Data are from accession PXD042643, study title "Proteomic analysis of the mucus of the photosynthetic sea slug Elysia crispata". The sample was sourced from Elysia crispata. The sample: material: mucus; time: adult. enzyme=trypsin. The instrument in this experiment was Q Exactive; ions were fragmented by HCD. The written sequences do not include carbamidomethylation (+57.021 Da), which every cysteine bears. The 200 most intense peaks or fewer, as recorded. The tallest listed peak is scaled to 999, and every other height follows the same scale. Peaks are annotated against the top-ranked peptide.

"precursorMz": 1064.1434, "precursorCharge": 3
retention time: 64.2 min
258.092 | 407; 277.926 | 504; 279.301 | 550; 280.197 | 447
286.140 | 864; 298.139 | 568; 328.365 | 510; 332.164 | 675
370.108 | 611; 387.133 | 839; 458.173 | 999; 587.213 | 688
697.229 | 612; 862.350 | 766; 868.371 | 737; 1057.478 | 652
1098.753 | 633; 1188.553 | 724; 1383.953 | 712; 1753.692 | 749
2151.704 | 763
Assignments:
- b4, 458.17
- b3, 387.13
- b7, 862.35
- b5, 587.21
- internal-PSF, 332.16
- internal-PEA, 298.14
- b2, 258.09
Putative peptide: CPEAEFQPSFLGMESAGIHETTYNSIM(+15.99)K [doubtful, 30%]; else CPEAEFQPSFLGM(+15.99)ESAGIHETTYNSIMK [doubtful, 30%]; else anything else [tentative, 40%]
Precursor neutral mass: 3189.408 Da